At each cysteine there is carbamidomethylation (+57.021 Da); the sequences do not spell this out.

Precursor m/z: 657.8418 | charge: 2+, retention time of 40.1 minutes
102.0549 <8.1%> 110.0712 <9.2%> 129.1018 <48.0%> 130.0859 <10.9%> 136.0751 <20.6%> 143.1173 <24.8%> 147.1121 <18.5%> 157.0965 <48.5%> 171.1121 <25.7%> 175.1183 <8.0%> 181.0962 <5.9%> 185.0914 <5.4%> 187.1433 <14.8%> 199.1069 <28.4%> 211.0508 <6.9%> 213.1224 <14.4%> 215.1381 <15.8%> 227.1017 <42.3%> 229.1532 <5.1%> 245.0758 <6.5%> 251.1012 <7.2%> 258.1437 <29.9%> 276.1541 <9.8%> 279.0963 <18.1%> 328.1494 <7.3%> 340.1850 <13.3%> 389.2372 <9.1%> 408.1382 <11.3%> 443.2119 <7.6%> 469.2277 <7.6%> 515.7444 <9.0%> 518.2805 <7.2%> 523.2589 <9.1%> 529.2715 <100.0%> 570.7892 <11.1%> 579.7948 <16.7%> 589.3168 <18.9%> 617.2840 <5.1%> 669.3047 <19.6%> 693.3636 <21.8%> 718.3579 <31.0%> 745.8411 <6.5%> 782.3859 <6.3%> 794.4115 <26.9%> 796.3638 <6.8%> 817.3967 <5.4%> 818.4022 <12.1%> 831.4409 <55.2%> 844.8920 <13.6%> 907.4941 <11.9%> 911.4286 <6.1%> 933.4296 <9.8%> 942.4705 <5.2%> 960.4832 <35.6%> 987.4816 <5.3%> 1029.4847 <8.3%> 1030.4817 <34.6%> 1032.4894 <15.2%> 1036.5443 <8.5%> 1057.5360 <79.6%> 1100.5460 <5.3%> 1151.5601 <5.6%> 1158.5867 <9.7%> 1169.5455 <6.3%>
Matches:
- GVTPEIEAEIEK, 99%
Elemental formula: C57H95N13O22; Monoisotopic mass: 1313.6715 Da; Precursor mass error: -1.8 ppm; Explained intensity: 64%; Bond coverage: 10 of 11; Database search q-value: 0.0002; From protein: ATP synthase-coupling factor 6, mitochondrial-like (LOC116295973, A0A6P8HWS3); Position in protein: 66-77; Measured neutral mass: 1313.669 Da; Specificity: one end was not made by the enzyme; Stretches of unproven order: G1-V2
Labelled peaks:
102.0549 <8.1%>[imm. E] 110.0712 <9.2%>[unassigned] 129.1018 <48.0%>[a2] 130.0859 <10.9%>[y1-NH3] 136.0751 <20.6%>[unassigned] 143.1173 <24.8%>[unassigned] 147.1121 <18.5%>[y1] 157.0965 <48.5%>[b2] 171.1121 <25.7%>[int(TP-CO)] 175.1183 <8.0%>[unassigned] 181.0962 <5.9%>[int(TP-H2O)] 185.0914 <5.4%>[unassigned] 187.1433 <14.8%>[unassigned] 199.1069 <28.4%>[int(TP)] 211.0508 <6.9%>[unassigned] 213.1224 <14.4%>[unassigned] 215.1381 <15.8%>[unassigned] 227.1017 <42.3%>[int(PE)] 229.1532 <5.1%>[unassigned] 245.0758 <6.5%>[unassigned] 251.1012 <7.2%>[unassigned] 258.1437 <29.9%>[b3] 276.1541 <9.8%>[y2] 279.0963 <18.1%>[unassigned] 328.1494 <7.3%>[int(TPE)] 340.1850 <13.3%>[int(PEI)] 389.2372 <9.1%>[y3] 408.1382 <11.3%>[unassigned] 443.2119 <7.6%>[int(EIEA)] 469.2277 <7.6%>[int(PEIE)] 515.7444 <9.0%>[unassigned] 518.2805 <7.2%>[y4] 523.2589 <9.1%>[unassigned] 529.2715 <100.0%>[y9++] 570.7892 <11.1%>[y10-H2O++] 579.7948 <16.7%>[y10++] 589.3168 <18.9%>[y5] 617.2840 <5.1%>[unassigned] 669.3047 <19.6%>[int(PEIEAE)] 693.3636 <21.8%>[unassigned] 718.3579 <31.0%>[y6] 745.8411 <6.5%>[unassigned] 782.3859 <6.3%>[unassigned] 794.4115 <26.9%>[unassigned] 796.3638 <6.8%>[unassigned] 817.3967 <5.4%>[unassigned] 818.4022 <12.1%>[unassigned] 831.4409 <55.2%>[y7] 844.8920 <13.6%>[unassigned] 907.4941 <11.9%>[unassigned] 911.4286 <6.1%>[unassigned] 933.4296 <9.8%>[unassigned] 942.4705 <5.2%>[y8-H2O] 960.4832 <35.6%>[y8] 987.4816 <5.3%>[unassigned] 1029.4847 <8.3%>[unassigned] 1030.4817 <34.6%>[unassigned] 1032.4894 <15.2%>[unassigned] 1036.5443 <8.5%>[unassigned] 1057.5360 <79.6%>[y9] 1100.5460 <5.3%>[unassigned] 1151.5601 <5.6%>[unassigned] 1158.5867 <9.7%>[y10] 1169.5455 <6.3%>[unassigned]

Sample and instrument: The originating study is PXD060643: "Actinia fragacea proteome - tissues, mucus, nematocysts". This sample is of Actinia fragacea origin. Sample details: extract: SDT buffer protein extract, trypsin digest. Proteins were subjected to digestion with trypsin. Recorded on Q Exactive HF.